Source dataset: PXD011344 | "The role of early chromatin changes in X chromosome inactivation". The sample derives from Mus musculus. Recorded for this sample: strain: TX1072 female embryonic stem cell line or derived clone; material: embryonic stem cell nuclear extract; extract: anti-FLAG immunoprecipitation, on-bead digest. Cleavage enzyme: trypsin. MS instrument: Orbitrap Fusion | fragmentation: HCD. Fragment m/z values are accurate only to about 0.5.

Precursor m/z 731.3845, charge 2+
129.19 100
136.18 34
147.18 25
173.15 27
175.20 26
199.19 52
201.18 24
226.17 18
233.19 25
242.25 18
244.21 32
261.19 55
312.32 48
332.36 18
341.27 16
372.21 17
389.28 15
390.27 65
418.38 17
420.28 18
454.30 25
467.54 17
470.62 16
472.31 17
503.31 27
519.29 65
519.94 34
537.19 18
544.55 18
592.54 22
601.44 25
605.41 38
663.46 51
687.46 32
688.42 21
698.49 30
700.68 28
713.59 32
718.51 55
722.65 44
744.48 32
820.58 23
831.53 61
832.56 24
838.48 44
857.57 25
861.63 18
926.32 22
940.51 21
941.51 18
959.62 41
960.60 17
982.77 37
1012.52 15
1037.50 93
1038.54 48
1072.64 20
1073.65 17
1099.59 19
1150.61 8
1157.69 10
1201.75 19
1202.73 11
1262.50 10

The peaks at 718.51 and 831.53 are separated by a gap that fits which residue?
Spacing 113.02 -> leucine or isoleucine (L/I), residue mass 113.08.

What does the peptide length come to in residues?
12 residues in total.

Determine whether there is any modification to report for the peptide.
None to report.

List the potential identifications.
{"MEELKILSEQNK": 0.99}

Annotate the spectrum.
147.18  y1
389.28  y3
605.41  y5
718.51  y6
831.53  y7
959.62  y8
1072.64  y9
1201.75  y10
390.27  b3
503.31  b4
744.48  b6
857.57  b7
1073.65  b9
129.19  y1-H2O
372.21  b3-H2O
233.19  a2
261.19  y2 or b2
592.54  y10-H2O^2 or b10-H2O^2
601.44  y10^2 or b10^2
722.65  prec-H2O^2
832.56  y7 iso1
960.60  y8 iso1
1202.73  y10 iso1

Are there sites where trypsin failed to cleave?
It contains 1, located after K5.

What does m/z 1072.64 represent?
For m/z 1072.64, the assignment is y9: the last 9 residues (LKILSEQNK), charge 1+.

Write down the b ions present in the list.
b3, b4, b6, b7 and b9.

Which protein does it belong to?
Kinectin (Ktn1, Q61595), residues 700 to 711.